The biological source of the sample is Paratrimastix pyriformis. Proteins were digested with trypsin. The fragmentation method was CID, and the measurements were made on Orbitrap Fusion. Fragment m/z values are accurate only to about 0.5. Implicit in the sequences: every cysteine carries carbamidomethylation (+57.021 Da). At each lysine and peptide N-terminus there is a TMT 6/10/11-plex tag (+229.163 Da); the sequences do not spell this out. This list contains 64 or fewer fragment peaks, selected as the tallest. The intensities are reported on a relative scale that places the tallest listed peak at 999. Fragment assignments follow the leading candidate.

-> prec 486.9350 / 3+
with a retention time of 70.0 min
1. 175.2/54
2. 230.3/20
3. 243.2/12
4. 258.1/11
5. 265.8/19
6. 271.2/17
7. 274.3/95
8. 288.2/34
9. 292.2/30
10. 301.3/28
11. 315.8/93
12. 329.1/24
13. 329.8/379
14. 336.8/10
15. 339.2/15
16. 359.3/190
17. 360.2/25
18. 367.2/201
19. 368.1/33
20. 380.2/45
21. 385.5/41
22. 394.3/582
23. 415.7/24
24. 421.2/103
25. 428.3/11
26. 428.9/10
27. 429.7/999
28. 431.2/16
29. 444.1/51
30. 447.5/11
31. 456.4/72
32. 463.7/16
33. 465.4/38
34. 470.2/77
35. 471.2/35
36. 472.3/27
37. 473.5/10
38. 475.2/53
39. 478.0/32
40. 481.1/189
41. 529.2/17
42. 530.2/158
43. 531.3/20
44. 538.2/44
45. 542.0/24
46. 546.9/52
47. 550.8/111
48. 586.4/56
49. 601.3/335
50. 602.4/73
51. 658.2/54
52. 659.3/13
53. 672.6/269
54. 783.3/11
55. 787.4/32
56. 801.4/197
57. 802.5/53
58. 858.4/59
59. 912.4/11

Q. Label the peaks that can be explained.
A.
m/z 175.2: y(1)
m/z 288.2: y(2)
m/z 301.3: y(5)²⁺
m/z 329.8: b(3)²⁺
m/z 359.3: y(3)
m/z 360.2: y(3) isotope
m/z 367.2: b(1)
m/z 368.1: b(1) isotope
m/z 394.3: b(4)²⁺
m/z 421.2: b(5)-NH3²⁺ or b(5)-H2O²⁺
m/z 429.7: b(5)²⁺
m/z 465.4: y(8)²⁺
m/z 470.2: y(4)-H2O
m/z 481.1: precursor-H2O³⁺
m/z 530.2: b(2)
m/z 531.3: b(2) isotope
m/z 546.9: y(9)²⁺
m/z 550.8: b(7)²⁺
m/z 586.4: b(8)²⁺
m/z 601.3: y(5)
m/z 602.4: y(5) isotope
m/z 658.2: b(3)
m/z 659.3: b(3) isotope
m/z 672.6: y(6)
m/z 787.4: b(4)
m/z 801.4: y(7)
m/z 802.5: y(7) isotope
m/z 858.4: b(5)

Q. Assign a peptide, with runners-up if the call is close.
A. HYQEALEALR [high, 99%]

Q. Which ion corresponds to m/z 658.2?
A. The annotation at m/z 658.2 is b(3), which stands for the first 3 residues (HYQ), charge 1+.

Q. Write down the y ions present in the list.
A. y1, y2, y3, y5, y6, y7, y8 and y9.